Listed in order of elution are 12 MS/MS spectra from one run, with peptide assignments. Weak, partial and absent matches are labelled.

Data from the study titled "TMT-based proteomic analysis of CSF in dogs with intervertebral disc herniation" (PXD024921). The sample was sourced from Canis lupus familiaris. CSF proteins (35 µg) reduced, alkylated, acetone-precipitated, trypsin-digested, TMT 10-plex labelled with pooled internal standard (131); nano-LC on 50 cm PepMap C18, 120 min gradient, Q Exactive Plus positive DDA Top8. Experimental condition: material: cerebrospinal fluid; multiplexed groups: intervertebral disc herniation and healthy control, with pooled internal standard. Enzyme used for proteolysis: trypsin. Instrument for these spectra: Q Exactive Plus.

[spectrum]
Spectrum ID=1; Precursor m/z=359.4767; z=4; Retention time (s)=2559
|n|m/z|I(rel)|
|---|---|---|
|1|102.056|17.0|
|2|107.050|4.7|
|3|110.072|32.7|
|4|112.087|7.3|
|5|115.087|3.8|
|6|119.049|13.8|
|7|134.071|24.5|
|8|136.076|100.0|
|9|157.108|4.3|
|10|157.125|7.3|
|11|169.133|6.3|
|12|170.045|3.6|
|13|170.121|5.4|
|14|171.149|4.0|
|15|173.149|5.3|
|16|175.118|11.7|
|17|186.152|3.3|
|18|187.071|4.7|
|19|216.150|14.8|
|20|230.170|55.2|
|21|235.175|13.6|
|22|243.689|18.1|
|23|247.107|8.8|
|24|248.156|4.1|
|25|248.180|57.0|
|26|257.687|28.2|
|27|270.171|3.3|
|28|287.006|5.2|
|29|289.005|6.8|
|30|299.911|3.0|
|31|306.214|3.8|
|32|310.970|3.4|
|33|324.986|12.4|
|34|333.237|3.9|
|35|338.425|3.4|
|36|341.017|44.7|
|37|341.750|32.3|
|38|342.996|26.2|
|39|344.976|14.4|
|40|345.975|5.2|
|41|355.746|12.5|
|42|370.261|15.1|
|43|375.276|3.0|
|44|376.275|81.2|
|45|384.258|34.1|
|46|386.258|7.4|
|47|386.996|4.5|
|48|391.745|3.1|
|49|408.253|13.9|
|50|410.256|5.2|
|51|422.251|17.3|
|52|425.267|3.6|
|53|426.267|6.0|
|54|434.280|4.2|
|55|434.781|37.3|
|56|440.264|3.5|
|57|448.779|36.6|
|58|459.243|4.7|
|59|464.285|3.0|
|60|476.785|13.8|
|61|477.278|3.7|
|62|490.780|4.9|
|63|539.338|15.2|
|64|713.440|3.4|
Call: RK[TMT6plex]PVGEYK[TMT6plex]
How sure: very strong
Residues whose order the peaks leave open: R1-K2
Fragment matches:
- imm E, 102.056
- imm R-NH3, 112.087
- imm Y, 136.076
- cleaved tag, 230.170
- b2^2, 257.687
- y2^2, 270.171
- b3^2, 306.214
- b4^2, 355.746
- y1, 376.275
- b5^2, 384.258
- b6-NH3^2, 440.264
- b6^2, 448.779
- y2, 539.338

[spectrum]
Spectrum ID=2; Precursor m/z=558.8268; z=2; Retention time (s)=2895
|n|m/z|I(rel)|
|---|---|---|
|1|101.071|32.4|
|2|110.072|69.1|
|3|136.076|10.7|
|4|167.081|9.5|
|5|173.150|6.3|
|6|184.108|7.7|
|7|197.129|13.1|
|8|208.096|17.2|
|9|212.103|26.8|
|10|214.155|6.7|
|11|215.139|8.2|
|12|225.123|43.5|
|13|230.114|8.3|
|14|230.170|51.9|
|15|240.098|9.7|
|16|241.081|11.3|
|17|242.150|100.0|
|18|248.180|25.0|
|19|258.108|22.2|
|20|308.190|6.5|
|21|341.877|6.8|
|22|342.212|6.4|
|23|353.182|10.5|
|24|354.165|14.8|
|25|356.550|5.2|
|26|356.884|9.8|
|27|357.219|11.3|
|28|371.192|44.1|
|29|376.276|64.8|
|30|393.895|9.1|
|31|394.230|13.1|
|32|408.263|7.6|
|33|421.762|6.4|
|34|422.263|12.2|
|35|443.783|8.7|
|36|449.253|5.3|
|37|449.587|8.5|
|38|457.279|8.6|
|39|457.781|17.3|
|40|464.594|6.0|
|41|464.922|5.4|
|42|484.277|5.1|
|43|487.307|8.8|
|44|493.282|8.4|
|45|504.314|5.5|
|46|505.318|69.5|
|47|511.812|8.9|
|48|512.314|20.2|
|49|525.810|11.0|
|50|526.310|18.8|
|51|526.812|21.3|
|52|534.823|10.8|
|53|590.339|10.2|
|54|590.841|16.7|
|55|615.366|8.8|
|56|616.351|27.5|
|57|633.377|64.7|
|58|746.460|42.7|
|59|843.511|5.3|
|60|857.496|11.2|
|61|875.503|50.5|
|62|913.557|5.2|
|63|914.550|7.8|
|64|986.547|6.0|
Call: LQELQEK[TMT6plex]
How sure: very strong
Residues whose order the peaks leave open: L1-Q2
Fragment matches:
- imm Q, 101.071
- a2, 214.155
- b2-NH3, 225.123
- internal QE-CO, 230.114
- cleaved tag, 230.170
- internal QE-H2O, 240.098
- b2, 242.150
- internal QE, 258.108
- b3-H2O, 353.182
- b3-NH3, 354.165
- b3, 371.192
- y1, 376.276
- b4, 484.277
- y2-H2O, 487.307
- y6-H2O^2, 493.282
- y2, 505.318
- y3-H2O, 615.366
- y3-NH3, 616.351
- y3, 633.377
- y4, 746.460
- y5-H2O, 857.496
- y5, 875.503

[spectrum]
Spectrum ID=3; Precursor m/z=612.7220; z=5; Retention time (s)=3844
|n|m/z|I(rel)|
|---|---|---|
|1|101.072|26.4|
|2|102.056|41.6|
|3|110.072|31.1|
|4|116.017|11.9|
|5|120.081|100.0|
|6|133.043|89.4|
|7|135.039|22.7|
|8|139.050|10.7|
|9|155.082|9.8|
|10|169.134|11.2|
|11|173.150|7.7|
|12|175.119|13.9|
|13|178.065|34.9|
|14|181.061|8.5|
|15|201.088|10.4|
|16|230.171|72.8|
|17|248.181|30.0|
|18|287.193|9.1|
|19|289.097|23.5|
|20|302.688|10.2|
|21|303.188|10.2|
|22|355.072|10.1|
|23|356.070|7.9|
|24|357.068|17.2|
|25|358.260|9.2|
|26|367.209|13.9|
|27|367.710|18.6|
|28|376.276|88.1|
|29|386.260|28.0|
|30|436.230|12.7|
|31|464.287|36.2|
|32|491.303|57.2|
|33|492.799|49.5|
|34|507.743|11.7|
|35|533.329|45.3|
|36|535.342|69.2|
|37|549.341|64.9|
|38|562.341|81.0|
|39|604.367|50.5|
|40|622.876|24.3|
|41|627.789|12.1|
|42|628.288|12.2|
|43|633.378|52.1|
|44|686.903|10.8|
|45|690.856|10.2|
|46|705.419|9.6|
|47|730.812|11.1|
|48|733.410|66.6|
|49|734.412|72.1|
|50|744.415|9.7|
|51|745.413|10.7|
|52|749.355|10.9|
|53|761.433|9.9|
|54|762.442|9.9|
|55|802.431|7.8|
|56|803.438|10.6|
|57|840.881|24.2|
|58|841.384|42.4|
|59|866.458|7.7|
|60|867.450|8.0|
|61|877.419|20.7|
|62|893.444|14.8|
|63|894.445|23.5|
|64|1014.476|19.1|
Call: [TMT6plex]-QK[TMT6plex]PDGIFQEDGPVIHQ[Deamidated]EMIGGFR with an M+2 precursor
How sure: very weak
Also possible: [TMT6plex]-QK[TMT6plex]PDGIFQEDGPVIHQEMIGGFR with an M+3 precursor (very weak); [TMT6plex]-QK[TMT6plex]PDGIFQ[Deamidated]EDGPVIHQEMIGGFR with an M+2 precursor (very weak)
Either deamidation, or the instrument picked a heavier isotope.
Fragment matches for the leading candidate:
- imm Q, 101.072
- imm E, 102.056
- imm H, 110.072
- imm F, 120.081
- y1, 175.119
- cleaved tag, 230.171
- y4, 436.230
- b4^2, 464.287
- b5^2, 492.799
- b6^2, 549.341
- b7^2, 622.876
- b8^2, 686.903
- y20^3, 749.355

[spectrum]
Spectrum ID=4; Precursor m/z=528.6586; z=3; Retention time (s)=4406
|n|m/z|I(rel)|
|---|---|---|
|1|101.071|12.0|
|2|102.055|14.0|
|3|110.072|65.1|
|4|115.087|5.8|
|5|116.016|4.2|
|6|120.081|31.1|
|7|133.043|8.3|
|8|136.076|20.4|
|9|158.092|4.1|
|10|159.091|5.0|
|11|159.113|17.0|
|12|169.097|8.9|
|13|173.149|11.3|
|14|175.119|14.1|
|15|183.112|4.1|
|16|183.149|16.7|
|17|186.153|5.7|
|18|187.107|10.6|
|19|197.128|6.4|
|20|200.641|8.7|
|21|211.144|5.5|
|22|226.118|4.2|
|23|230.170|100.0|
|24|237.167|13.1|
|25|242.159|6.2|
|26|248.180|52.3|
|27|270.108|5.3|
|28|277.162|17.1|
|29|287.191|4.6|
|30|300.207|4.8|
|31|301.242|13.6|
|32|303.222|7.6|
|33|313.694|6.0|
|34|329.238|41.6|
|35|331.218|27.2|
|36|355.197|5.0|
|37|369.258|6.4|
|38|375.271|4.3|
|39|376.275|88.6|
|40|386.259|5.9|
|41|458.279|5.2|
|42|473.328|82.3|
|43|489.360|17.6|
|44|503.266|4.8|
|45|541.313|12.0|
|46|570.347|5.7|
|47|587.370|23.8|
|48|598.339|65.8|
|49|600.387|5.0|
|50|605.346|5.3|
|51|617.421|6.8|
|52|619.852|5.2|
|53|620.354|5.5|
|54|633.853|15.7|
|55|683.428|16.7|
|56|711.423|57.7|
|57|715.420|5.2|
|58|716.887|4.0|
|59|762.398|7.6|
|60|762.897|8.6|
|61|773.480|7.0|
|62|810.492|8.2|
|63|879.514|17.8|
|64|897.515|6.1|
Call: [TMT6plex]-VPDGIVSVNPK[TMT6plex] with an M+1 precursor
How sure: very strong
Residues whose order the peaks leave open: P2-D3
Fragment matches:
- internal VS-CO, 159.113
- internal VS-H2O, 169.097
- internal VS, 187.107
- cleaved tag, 230.170
- y2^2, 237.167
- internal PDG, 270.108
- a1, 301.242
- b1, 329.238
- y1, 376.275
- y2, 473.328
- b3, 541.313
- y3-NH3, 570.347
- y3, 587.370
- b4, 598.339
- a5, 683.428
- b5, 711.423
- b6, 810.492
- b7-H2O, 879.514
- b7, 897.515

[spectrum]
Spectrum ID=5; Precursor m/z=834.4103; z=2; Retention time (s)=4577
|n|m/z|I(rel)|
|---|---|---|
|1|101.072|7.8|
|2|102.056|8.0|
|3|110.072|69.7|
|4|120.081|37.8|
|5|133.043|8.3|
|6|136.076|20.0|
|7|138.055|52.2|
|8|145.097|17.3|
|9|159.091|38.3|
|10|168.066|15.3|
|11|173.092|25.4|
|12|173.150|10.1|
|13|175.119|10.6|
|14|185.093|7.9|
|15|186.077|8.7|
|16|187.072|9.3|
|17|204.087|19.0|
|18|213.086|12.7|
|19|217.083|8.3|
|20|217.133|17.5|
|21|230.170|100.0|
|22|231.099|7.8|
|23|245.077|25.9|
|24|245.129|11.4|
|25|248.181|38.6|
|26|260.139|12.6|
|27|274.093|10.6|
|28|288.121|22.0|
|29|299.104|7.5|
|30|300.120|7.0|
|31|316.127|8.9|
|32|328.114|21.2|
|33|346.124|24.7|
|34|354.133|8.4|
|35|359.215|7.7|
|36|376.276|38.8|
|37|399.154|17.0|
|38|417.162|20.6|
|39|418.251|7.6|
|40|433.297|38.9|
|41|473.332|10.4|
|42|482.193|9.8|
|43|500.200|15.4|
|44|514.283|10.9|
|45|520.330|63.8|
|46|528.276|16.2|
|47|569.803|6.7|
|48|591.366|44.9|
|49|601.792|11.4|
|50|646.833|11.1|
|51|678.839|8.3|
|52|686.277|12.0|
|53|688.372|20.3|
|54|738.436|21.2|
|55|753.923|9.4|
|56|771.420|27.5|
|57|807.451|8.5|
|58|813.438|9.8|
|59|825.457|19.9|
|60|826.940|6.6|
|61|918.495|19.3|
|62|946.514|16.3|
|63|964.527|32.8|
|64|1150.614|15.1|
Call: TADETWEPFASGK[TMT6plex]
How sure: very strong
Residues whose order the peaks leave open: T1-A2
Fragment matches:
- imm E, 102.056
- imm F, 120.081
- a2, 145.097
- imm W, 159.091
- b2, 173.092
- cleaved tag, 230.170
- b3, 288.121
- internal DET-H2O, 328.114
- internal DET, 346.124
- y1, 376.276
- b4-H2O, 399.154
- b4, 417.162
- y6^2, 418.251
- y2, 433.297
- b5-H2O, 500.200
- y3, 520.330
- y4, 591.366
- b6-H2O, 686.277
- y5, 738.436
- y7-H2O, 946.514
- y7, 964.527
- y8, 1150.614

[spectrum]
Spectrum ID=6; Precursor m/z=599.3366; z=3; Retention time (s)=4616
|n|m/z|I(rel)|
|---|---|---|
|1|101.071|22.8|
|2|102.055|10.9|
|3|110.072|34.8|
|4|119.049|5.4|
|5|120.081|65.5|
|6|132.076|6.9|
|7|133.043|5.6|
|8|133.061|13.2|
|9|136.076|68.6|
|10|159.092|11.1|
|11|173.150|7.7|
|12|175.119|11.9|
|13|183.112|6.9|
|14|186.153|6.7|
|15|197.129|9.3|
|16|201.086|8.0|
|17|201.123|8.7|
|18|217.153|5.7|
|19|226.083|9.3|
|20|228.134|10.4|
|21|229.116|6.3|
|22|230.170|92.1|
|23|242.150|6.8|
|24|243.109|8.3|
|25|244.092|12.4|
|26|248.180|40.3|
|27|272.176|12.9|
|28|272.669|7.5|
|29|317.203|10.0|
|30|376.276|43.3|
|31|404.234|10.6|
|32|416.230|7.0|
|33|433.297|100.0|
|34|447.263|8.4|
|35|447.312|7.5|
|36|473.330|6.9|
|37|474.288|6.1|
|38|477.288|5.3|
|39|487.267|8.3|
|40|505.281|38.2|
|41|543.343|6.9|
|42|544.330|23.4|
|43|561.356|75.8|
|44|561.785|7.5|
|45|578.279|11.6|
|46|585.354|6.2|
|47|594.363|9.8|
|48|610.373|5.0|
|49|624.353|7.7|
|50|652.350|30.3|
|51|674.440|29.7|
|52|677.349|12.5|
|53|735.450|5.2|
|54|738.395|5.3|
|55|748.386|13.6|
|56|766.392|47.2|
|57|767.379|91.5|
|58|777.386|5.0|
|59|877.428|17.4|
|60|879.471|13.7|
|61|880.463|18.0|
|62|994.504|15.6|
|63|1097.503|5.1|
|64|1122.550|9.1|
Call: [TMT6plex]-SSTFN[Deamidated]LNQLQGK[TMT6plex]
How sure: weak
Also possible: [TMT6plex]-SSTFNLN[Deamidated]QLQGK[TMT6plex] (weak)
These differ only in where the modification sits.
Fragment matches for the leading candidate:
- imm Q, 101.071
- imm F, 120.081
- internal N[Deamidated]L-CO, 201.123
- y2^2, 217.153
- internal LN, 228.134
- internal N[Deamidated]L, 229.116
- cleaved tag, 230.170
- internal QL, 242.150
- internal NQ, 243.109
- y3-NH3^2, 272.669
- b1, 317.203
- y1, 376.276
- b2, 404.234
- y2, 433.297
- a3, 477.288
- b3-H2O, 487.267
- b3, 505.281
- y3-H2O, 543.343
- y3-NH3, 544.330
- y3, 561.356
- a4, 624.353
- b4, 652.350
- y4, 674.440
- b5, 767.379
- b6, 880.463
- b7, 994.504

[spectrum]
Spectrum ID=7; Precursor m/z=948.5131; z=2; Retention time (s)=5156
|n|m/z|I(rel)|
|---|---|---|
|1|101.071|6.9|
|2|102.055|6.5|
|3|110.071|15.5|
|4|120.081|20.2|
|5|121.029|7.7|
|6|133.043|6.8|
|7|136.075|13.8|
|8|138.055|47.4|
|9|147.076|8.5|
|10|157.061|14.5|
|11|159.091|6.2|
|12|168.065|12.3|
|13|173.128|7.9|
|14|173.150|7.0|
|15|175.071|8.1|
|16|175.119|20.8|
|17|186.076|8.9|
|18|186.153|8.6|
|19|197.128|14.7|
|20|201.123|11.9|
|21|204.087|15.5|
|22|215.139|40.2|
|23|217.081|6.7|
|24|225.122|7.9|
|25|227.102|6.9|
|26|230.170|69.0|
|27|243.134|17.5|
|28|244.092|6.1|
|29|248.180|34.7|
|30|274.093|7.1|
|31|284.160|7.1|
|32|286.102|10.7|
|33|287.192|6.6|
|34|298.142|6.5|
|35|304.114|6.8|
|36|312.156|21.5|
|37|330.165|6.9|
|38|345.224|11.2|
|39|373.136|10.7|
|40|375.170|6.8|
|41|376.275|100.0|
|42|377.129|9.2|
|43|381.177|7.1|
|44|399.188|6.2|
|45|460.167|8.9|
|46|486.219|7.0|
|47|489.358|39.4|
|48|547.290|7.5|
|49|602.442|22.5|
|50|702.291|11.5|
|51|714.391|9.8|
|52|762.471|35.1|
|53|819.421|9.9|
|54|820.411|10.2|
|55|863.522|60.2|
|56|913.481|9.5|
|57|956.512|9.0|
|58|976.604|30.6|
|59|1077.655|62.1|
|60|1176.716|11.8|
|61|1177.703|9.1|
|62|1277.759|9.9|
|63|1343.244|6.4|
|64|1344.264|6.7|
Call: ELSSSDTVTLTC[Carbamidomethyl]LIK[TMT6plex]
How sure: very strong
Residues whose order the peaks leave open: E1-L2, S4-D6
Fragment matches:
- a1, 102.055
- imm C(cam), 133.043
- internal SS-CO, 147.076
- internal SS-H2O, 157.061
- internal LS-CO, 173.128
- internal SS, 175.071
- internal LS, 201.123
- a2, 215.139
- internal DT, 217.081
- b2-H2O, 225.122
- cleaved tag, 230.170
- b2, 243.134
- internal SDT-H2O, 286.102
- internal SDT, 304.114
- b3-H2O, 312.156
- b3, 330.165
- internal LTC[Carbamidomethyl], 375.170
- y1, 376.275
- internal SSSD, 377.129
- b4-H2O, 399.188
- b5-H2O, 486.219
- y2, 489.358
- y3, 602.442
- b7-H2O, 702.291
- y4, 762.471
- y5, 863.522
- y6, 976.604
- y7, 1077.655
- y8, 1176.716
- y9, 1277.759

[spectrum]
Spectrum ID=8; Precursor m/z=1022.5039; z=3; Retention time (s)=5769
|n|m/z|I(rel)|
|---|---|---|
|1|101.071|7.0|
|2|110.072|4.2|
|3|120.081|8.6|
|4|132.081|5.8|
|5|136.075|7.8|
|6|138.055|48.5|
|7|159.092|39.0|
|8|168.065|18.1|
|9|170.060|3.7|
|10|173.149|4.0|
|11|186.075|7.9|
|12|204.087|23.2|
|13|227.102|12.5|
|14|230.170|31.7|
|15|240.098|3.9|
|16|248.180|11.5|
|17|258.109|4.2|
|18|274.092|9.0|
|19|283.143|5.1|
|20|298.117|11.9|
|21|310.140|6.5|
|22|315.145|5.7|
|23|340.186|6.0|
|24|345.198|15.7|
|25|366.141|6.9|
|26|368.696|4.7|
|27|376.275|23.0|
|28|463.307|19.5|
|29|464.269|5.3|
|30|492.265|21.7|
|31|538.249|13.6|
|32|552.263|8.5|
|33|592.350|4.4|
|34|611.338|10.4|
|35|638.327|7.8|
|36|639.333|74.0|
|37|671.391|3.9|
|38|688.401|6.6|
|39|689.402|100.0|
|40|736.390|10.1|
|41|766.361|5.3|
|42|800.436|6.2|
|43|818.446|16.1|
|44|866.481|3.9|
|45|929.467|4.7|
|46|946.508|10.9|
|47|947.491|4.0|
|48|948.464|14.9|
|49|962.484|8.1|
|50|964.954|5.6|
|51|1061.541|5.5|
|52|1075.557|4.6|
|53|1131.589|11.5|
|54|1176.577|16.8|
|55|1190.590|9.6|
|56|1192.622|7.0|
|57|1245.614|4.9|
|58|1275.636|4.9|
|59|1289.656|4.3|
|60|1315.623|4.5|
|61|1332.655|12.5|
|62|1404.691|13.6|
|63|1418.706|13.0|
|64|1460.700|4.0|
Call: [TMT6plex]-DFFPPEIDVEWQSNGQQEPESK[TMT6plex] with an M+1 precursor
How sure: very strong
Residues whose order the peaks leave open: P5-E6, G15-Q16
Fragment matches:
- imm Q, 101.071
- imm F, 120.081
- imm W, 159.092
- internal PE, 227.102
- cleaved tag, 230.170
- internal QE-H2O, 240.098
- internal QE, 258.109
- internal WQ, 315.145
- internal PEI, 340.186
- b1, 345.198
- y1, 376.275
- y2, 463.307
- a2, 464.269
- b2, 492.265
- internal PPEID, 552.263
- y3, 592.350
- a3, 611.338
- b3, 639.333
- y4-H2O, 671.391
- y4, 689.402
- b4, 736.390
- y5-H2O, 800.436
- y5, 818.446
- y6-NH3, 929.467
- y6, 946.508
- b6, 962.484
- b7, 1075.557
- y8, 1131.589
- b8, 1190.590
- y9, 1245.614
- b9, 1289.656
- y10-NH3, 1315.623
- y10, 1332.655
- b10, 1418.706
- y11, 1460.700

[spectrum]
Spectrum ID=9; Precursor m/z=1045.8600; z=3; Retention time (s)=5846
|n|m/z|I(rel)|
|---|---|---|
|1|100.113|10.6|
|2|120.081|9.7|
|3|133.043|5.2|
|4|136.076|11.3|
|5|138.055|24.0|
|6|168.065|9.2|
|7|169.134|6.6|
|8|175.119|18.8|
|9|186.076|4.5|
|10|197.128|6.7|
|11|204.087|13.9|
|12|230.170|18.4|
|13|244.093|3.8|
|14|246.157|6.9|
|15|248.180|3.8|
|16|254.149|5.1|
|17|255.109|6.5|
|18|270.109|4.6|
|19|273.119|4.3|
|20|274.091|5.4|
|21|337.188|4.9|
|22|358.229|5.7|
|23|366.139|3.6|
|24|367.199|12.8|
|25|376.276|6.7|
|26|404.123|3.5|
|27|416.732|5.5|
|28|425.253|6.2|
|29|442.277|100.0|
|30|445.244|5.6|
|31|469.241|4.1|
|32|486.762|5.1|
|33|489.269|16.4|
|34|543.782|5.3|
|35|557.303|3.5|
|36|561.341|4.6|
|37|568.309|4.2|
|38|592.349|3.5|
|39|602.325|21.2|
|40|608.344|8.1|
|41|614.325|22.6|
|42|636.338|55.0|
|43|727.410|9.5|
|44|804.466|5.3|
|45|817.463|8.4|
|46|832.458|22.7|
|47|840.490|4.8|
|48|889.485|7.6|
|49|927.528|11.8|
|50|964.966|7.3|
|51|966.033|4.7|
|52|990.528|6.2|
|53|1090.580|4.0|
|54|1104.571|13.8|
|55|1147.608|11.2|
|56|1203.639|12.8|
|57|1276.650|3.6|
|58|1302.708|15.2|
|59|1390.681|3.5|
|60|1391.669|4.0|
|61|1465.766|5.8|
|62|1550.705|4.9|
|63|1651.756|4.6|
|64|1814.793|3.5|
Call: [TMT6plex]-GAMFP[Oxidation]VGTNVVYTC[Carbamidomethyl]NEGYSLIGDPVAR with an M+3 precursor
How sure: strong
Residues whose order the peaks leave open: G1-A2, P5-Y12, T13-C14, P24-V25
Fragment matches:
- imm F, 120.081
- imm C(cam), 133.043
- imm Y, 136.076
- internal PV-CO, 169.134
- y1, 175.119
- internal PV, 197.128
- cleaved tag, 230.170
- internal NE, 244.093
- y2, 246.157
- internal GTN-H2O, 255.109
- internal GDP, 270.109
- internal GTN, 273.119
- b2, 358.229
- internal C[Carbamidomethyl]NE, 404.123
- y4-NH3, 425.253
- y4, 442.277
- b3, 489.269
- y5, 557.303
- a4, 608.344
- y6, 614.325
- b4, 636.338
- y7, 727.410
- y8, 840.490
- y9, 927.528
- y10, 1090.580
- y11, 1147.608
- y12, 1276.650
- y13, 1390.681
- y15, 1651.756

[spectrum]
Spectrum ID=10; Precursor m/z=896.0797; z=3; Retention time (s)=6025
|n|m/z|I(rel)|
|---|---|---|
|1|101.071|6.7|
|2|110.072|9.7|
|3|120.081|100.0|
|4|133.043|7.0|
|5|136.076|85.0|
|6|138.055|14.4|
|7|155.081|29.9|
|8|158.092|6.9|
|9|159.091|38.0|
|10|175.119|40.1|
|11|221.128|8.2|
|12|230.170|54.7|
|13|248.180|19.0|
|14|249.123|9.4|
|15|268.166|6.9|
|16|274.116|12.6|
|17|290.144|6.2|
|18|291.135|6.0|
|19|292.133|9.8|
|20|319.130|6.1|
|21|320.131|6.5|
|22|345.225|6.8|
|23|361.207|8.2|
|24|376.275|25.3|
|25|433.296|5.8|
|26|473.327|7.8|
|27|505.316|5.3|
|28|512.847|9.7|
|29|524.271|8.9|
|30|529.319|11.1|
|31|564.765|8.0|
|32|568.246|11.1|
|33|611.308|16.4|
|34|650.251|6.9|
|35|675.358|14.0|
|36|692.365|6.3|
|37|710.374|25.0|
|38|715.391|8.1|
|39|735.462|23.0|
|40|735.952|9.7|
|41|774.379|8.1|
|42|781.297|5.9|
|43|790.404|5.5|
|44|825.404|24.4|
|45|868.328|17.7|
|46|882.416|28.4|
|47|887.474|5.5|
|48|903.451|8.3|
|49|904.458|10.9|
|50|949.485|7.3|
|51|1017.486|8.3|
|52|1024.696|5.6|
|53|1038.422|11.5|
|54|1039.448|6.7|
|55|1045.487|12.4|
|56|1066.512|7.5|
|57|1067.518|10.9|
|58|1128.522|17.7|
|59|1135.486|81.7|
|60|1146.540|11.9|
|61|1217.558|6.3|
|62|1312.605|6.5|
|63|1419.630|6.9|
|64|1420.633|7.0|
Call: [TMT6plex]-MYSVN[Deamidated]GYTFGSLPGLSMC[Carbamidomethyl]AEDR with an M+1 precursor
How sure: strong
Residues whose order the peaks leave open: F9-L12, G14-L15, C18-E20
Fragment matches:
- imm F, 120.081
- imm C(cam), 133.043
- imm Y, 136.076
- internal PG, 155.081
- y1-NH3, 158.092
- y1, 175.119
- internal TF-CO, 221.128
- cleaved tag, 230.170
- internal TF, 249.123
- internal LPG, 268.166
- y2, 290.144
- b1, 361.207
- b2, 524.271
- y10^2, 568.246
- b3, 611.308
- y5, 650.251
- b4-H2O, 692.365
- b4, 710.374
- y6, 781.297
- b5, 825.404
- y7, 868.328
- b6, 882.416
- a7, 1017.486
- y9, 1038.422
- b7, 1045.487
- b8-H2O, 1128.522
- y10, 1135.486
- b8, 1146.540
- b11-H2O, 1419.630
- b11-NH3, 1420.633

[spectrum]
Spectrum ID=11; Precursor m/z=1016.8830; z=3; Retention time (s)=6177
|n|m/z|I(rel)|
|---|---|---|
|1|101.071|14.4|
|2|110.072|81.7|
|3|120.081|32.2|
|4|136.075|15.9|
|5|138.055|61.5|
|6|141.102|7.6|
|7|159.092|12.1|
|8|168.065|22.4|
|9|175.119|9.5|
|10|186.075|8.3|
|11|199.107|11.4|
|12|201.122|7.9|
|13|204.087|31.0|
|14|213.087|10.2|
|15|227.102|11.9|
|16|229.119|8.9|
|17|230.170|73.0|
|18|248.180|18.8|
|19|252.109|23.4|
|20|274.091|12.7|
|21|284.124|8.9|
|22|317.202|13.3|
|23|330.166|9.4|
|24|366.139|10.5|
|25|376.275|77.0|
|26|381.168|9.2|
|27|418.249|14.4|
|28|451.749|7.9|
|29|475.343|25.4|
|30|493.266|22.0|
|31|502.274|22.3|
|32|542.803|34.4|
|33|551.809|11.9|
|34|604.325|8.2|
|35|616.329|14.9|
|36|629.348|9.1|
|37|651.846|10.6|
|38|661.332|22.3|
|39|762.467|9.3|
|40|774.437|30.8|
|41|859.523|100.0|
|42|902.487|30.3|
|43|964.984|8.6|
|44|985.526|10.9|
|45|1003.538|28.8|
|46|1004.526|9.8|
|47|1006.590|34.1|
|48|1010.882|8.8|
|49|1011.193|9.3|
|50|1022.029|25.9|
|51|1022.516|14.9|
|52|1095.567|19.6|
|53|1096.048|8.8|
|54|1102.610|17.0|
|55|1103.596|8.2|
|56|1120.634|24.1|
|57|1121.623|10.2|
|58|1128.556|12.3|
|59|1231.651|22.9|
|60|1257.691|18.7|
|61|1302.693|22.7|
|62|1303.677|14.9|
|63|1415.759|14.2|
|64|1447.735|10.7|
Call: [TMT6plex]-STWGLQTVEALTFQHNFPTWVK[TMT6plex]
How sure: very strong
Residues whose order the peaks leave open: G4-L5, T12-Q14, T19-W20
Fragment matches:
- imm Q, 101.071
- imm H, 110.072
- imm F, 120.081
- imm W, 159.092
- internal PT, 199.107
- internal TV, 201.122
- internal VE, 229.119
- cleaved tag, 230.170
- internal HN, 252.109
- b1, 317.202
- internal TVE, 330.166
- y1, 376.275
- b2, 418.249
- y2, 475.343
- y7-H2O^2, 551.809
- b3, 604.325
- y8^2, 629.348
- y4, 762.467
- b5, 774.437
- y5, 859.523
- b6, 902.487
- b7-H2O, 985.526
- b7, 1003.538
- y6, 1006.590
- precursor-H2O^3, 1010.882
- b16^2, 1022.029
- b17^2, 1095.567
- b8, 1102.610
- y7-NH3, 1103.596
- y7, 1120.634
- b9, 1231.651
- y8, 1257.691
- b10, 1302.693
- b11, 1415.759

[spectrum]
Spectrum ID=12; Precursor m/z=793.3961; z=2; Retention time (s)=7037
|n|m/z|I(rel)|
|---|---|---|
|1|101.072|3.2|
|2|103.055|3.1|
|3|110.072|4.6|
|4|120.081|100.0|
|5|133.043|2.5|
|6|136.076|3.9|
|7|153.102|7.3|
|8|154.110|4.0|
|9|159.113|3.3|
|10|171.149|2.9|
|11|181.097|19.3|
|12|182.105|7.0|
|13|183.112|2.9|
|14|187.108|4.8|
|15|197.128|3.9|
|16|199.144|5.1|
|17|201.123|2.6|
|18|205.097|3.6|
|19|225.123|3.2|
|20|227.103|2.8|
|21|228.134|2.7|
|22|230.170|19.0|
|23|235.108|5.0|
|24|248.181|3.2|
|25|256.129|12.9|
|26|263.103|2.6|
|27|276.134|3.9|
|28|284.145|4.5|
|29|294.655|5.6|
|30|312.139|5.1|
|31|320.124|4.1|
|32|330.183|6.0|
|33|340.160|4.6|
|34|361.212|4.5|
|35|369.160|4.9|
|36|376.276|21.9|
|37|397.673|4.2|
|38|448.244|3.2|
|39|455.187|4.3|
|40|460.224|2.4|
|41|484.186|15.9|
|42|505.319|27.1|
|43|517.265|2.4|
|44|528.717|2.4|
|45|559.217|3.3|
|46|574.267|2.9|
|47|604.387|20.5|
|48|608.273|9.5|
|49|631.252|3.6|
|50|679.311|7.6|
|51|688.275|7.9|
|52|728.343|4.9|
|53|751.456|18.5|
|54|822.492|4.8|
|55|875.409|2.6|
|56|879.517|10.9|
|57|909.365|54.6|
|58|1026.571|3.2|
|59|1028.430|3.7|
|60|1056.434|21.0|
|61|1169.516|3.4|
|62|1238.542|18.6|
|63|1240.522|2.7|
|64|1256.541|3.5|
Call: [TMT6plex]-MSC[Carbamidomethyl]ADDFLSVVL
How sure: very strong
Residues whose order the peaks leave open: V10-L12
Fragment matches:
- imm F, 120.081
- imm C(cam), 133.043
- cleaved tag, 230.170
- b1, 361.212
- b2, 448.244
- b3, 608.273
- b4, 679.311
- b6, 909.365
- b7, 1056.434
- b8, 1169.516
- b9-H2O, 1238.542
- b9, 1256.541